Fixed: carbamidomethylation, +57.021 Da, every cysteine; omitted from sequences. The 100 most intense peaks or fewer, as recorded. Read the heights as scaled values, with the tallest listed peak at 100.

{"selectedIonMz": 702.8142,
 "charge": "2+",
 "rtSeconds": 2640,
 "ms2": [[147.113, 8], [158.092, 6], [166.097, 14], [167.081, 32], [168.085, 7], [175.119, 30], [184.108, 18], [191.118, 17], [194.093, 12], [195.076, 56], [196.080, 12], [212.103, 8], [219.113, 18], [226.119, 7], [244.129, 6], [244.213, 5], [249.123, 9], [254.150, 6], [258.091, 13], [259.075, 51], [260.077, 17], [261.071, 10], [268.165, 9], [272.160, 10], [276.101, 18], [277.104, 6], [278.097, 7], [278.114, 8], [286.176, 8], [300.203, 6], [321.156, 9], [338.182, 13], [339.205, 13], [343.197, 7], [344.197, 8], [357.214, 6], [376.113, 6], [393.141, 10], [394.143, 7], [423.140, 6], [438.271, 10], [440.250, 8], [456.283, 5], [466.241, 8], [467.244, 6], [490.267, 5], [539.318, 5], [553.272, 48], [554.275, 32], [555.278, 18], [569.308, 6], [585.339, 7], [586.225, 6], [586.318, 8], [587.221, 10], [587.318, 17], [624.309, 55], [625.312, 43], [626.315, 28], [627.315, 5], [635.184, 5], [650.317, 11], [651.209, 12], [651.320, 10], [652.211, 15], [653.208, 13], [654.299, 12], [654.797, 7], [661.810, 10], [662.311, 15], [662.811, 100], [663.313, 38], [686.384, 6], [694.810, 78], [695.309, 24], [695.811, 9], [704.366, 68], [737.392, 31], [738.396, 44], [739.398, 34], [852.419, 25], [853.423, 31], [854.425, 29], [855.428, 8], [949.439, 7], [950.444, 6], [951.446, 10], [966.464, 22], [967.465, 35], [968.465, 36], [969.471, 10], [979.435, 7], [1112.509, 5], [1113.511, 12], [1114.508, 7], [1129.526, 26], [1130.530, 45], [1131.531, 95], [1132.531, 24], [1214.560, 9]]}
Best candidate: QM(ox)YNDLASQYR
Match confidence: 0.99
Mods: oxidation on M2
Elemental formula: C59H89N17O21S
Precursor mass error: -0.1 ppm
Explained intensity: 31%
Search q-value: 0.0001
Protein: 60S ribosomal protein L18a (EHI_035600, C4LXZ0)
Residues: 101-111
Species: Entamoeba histolytica
Fragment annotation: 175.12 y1, 338.18 y2, 466.24 y3, 553.27 y4, 624.31 y5, 737.39 y6, 852.42 y7, 966.46 y8, 1129.53 y9, 276.10 b2, 158.09 y1-NH3, 321.16 y2-NH3, 949.44 y8-NH3, 1112.51 y9-NH3, 212.10 b2-CH4SO, 258.09 b2-H2O, 259.08 b2-NH3, 651.21 b5-NH3, 254.15 int. LAS-H2O, 272.16 int. LAS, 393.14 int. YND, 260.08 b2-NH3 13C, 277.10 b2 13C, 554.28 y4 13C, 555.28 y4 13C2, 625.31 y5 13C, 626.32 y5 13C2, 627.32 y5 13C3, 950.44 y8-NH3 13C

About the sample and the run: The sample was taken from Entamoeba histolytica HM-1:IMSS. DSP crosslinking, anti-HA agarose immunoprecipitation, HA-peptide elution; SP3 cleanup, reduction/alkylation, on-bead trypsin digestion; nanoLC C18 reverse-phase, Orbitrap Fusion Lumos DDA with HCD; Mascot/Scaffold search. Sample conditions: strain: HM-1:IMSS; material: trophozoites; genotype: empty vector (pEhEx-HA mock); treatment: DSP crosslinking; medium: BIS medium; extract: anti-HA co-immunoprecipitation eluate. The protease used was trypsin. Tandem mass spectra were obtained on Orbitrap Fusion Lumos.